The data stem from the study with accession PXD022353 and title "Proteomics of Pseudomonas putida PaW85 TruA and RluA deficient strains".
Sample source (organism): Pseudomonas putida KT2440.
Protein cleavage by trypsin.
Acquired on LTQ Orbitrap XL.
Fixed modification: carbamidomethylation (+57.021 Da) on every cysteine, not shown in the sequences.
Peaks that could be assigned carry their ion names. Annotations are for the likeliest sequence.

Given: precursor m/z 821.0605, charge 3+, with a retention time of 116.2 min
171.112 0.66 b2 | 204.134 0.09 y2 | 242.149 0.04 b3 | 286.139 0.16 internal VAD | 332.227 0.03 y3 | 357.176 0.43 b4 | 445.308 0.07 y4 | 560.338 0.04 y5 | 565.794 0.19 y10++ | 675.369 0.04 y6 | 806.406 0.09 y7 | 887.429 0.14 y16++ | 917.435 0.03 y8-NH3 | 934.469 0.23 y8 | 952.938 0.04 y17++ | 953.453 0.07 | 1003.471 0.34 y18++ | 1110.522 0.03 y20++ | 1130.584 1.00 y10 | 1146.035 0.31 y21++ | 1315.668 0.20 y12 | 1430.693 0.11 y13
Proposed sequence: AVADVTMTNQDGQPVQMDDLKGK
Probability: 0.99
Alternatives: none close
PTMs: none
Elemental formula: C101H169N29O38S2
Calculated mass: 2460.1625 Da
Mass error: -1.1 ppm
Bonds covered: 16 of 22
Protein match: Electron transport protein SCO1/SenC (PP_0111, Q88RL8)
Position in protein: 51-73
Order not shown by the fragments: A1-V2, T8-Q10, G12-Q13, P14-V15, G22-K23